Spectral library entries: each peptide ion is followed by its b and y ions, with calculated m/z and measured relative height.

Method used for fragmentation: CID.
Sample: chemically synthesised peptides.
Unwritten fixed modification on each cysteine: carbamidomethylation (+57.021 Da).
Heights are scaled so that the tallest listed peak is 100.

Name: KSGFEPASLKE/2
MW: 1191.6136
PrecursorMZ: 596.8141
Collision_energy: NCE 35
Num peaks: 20
216.134 2 b2
276.155 12 y2
389.239 4 y3
402.698 2 b8++
420.224 3 b4
476.271 5 y4
523.287 6 b10++
532.767 14 y10++
547.309 1 y5
549.267 23 b5
644.361 33 y6
646.320 2 b6
717.357 9 b7
773.404 5 y7
804.389 16 b8
917.473 100 b9
920.472 3 y8
977.494 12 y9
1045.568 6 b10
1064.526 43 y10

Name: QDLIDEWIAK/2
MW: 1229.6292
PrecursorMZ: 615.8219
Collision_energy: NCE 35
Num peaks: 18
218.150 7 y2
244.093 6 b2
331.234 7 y3
357.177 13 b3
437.737 2 y7++
470.261 6 b4
494.279 3 y8++
517.313 18 y4
585.288 4 b5
646.356 23 y5
714.330 3 b6
761.383 100 y6
874.467 31 y7
900.410 1 b7
987.551 16 y8
1013.494 2 b8
1084.531 3 b9
1102.578 2 y9

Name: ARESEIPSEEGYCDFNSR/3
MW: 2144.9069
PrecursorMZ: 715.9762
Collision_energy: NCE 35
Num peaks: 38
262.151 7 y2
376.194 12 y3
392.203 2 b7++
399.664 12 y6++
435.719 1 b8++
444.220 4 b4
481.195 17 y7++
500.241 12 b9++
509.706 13 y8++
523.262 13 y4
564.762 18 b10++
573.263 12 b5
574.227 15 y9++
593.273 18 b11++
638.289 36 y5
674.804 75 b12++
682.265 3 y11++
686.347 97 b6
730.791 100 y12++
754.820 34 b13++
783.400 2 b7
787.333 8 y13++
798.320 57 y6
812.333 12 b14++
870.432 5 b8
885.867 22 b15++
895.370 1 y15++
942.889 23 b16++
961.383 17 y7
986.405 7 b17++
999.474 9 b9
1018.405 28 y8
1128.517 12 b10
1147.447 9 y9
1185.538 8 b11
1276.490 1 y10
1348.602 3 b12
1363.522 1 y11

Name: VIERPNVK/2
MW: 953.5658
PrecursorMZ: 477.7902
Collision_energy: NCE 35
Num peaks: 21
147.113 13 y1
213.160 19 b2
229.142 2 y4++
246.181 5 y2
249.655 2 b4++
298.182 1 b5++
307.193 8 y5++
342.202 4 b3
355.203 5 b6++
360.224 2 y3
371.714 13 y6++
404.737 10 b7++
428.256 53 y7++
457.277 26 y4
498.303 21 b4
595.356 6 b5
613.378 35 y5
709.399 26 b6
742.421 100 y6
808.468 70 b7
855.505 12 y7

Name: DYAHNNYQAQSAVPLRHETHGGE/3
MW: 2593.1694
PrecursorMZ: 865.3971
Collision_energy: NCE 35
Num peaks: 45
279.098 2 b2
350.135 1 b3
399.162 9 y4
461.710 2 y8++
487.194 12 b4
500.210 12 y5
503.704 1 b8++
539.223 5 b9++
566.778 46 y10++
601.237 9 b5
603.252 5 b10++
616.313 9 y11++
629.253 10 y6
646.768 5 b11++
651.831 2 y12++
682.287 5 b12++
695.347 5 y13++
715.279 9 b6
731.821 5 b13++
759.376 5 y14++
766.311 7 y7
780.347 1 b14++
794.895 15 y15++
878.343 7 b7
914.940 10 b16++
922.413 5 y8
940.456 23 y17++
983.469 10 b17++
997.477 41 y18++
1006.401 12 b8
1035.497 4 y9
1047.991 33 b18++
1054.499 100 y19++
1077.438 12 b9
1098.515 15 b19++
1123.028 32 y20++
1132.549 96 y10
1158.547 14 y21++
1167.044 4 b20++
1205.497 5 b10
1231.618 9 y11
1302.655 4 y12
1363.566 4 b12
1389.687 5 y13
1462.635 14 b13

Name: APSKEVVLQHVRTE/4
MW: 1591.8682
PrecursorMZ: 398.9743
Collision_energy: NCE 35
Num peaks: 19
169.097 1 b2
249.108 2 y2
257.137 1 b5++
306.671 3 b6++
321.172 2 y5++
327.854 2 y8+++
356.205 3 b7++
384.224 2 b4
385.201 2 y6++
405.209 1 y3
441.743 8 y7++
475.600 44 y12+++
491.277 12 y8++
504.278 2 y4
507.951 100 y13+++
540.812 4 y9++
545.306 1 b10++
605.333 3 y10++
641.337 1 y5

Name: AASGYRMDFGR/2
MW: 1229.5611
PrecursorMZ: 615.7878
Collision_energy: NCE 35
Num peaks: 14
175.119 2 y1
303.653 1 b6++
379.209 78 y3
450.198 1 b5
472.724 2 y7++
494.236 6 y4
501.235 2 y8++
544.751 3 y9++
580.269 3 y10++
625.276 4 y5
781.377 1 y6
852.367 100 b8
999.435 3 b9
1056.457 8 b10

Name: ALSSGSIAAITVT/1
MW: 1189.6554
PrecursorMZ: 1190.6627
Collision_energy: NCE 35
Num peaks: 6
616.330 3 b7
687.367 10 b8
758.404 15 b9
871.488 52 b10
972.536 18 b11
1071.604 100 b12

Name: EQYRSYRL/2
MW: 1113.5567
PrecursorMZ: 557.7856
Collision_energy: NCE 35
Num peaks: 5
451.266 8 y3
492.238 100 b7++
493.264 64 y7++
538.298 20 y4
827.368 4 b6

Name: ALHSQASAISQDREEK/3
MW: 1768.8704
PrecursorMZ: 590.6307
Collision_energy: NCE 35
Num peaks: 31
276.155 9 y2
281.153 9 y4++
304.661 8 b6++
322.187 11 b3
383.696 3 b8++
409.219 3 b4
440.238 3 b9++
446.212 6 y7++
483.754 3 b10++
502.754 3 y8++
537.278 12 b5
538.273 3 y9++
547.783 3 b11++
561.299 12 y4
581.789 57 y10++
608.315 3 b6
617.307 12 y11++
676.326 5 y5
681.336 14 y12++
683.347 3 b13++
695.347 3 b7
724.852 100 y13++
747.868 48 b14++
766.384 11 b8
793.382 40 y14++
804.385 5 y6
812.390 20 b15++
879.468 5 b9
891.417 9 y7
1004.501 2 y8
1209.586 3 b12

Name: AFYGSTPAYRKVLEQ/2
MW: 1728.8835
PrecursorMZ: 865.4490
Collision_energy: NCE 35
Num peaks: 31
276.119 1 y2
382.176 2 b3
389.203 4 y3
439.198 4 b4
488.271 3 y4
552.314 8 y9++
602.838 5 y10++
616.366 5 y5
621.817 1 b11++
627.277 5 b6
646.354 6 y11++
671.351 14 b12++
674.865 22 y12++
727.893 13 b13++
756.396 57 y13++
772.468 11 y6
792.414 22 b14++
829.930 10 y14++
935.531 9 y7
958.430 13 b9
1006.568 4 y8
1103.621 100 y9
1114.532 7 b10
1204.668 13 y10
1242.627 9 b11
1291.700 7 y11
1341.695 19 b12
1348.722 12 y12
1454.779 9 b13
1511.785 3 y13
1583.822 2 b14

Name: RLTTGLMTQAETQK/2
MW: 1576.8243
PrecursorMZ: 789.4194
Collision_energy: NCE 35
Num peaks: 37
270.192 2 b2
275.171 7 y2
371.240 4 b3
376.219 29 y3
387.221 2 b7++
403.206 2 y7++
437.744 2 b8++
468.726 8 y8++
472.288 3 b4
501.774 3 b9++
505.262 16 y4
525.268 3 y9++
529.309 6 b5
537.292 18 b10++
553.779 2 y10++
576.299 25 y5
601.814 6 b11++
642.393 50 b6
652.337 15 b12++
654.827 2 y12++
704.357 13 y6
711.369 2 y13++
716.367 6 b13++
773.434 66 b7
805.405 16 y7
874.482 28 b8
936.445 14 y8
1002.540 51 b9
1049.530 1 y9
1073.577 44 b10
1106.551 7 y10
1202.620 100 b11
1207.599 5 y11
1303.667 43 b12
1308.646 4 y12
1421.730 5 y13
1431.726 36 b13

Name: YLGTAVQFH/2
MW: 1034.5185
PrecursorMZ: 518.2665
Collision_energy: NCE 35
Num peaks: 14
277.155 26 b2
303.145 3 y2
334.176 3 b3
431.204 7 y3
435.224 7 b4
436.735 3 y8++
506.261 6 b5
530.272 12 y4
601.309 15 y5
605.329 4 b6
702.357 5 y6
733.388 2 b7
759.378 100 y7
872.462 3 y8

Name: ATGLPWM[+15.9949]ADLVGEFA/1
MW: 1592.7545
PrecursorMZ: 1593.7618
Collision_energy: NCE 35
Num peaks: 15
635.340 1 y6
773.365 7 b7
844.402 7 b8
959.429 14 b9
968.439 6 y9
1072.513 16 b10
1154.519 11 y10
1171.582 69 b11
1228.603 7 b12
1251.571 100 y11
1357.646 49 b13
1364.656 6 y12
1421.677 21 y13
1504.714 63 b14
1522.725 2 y14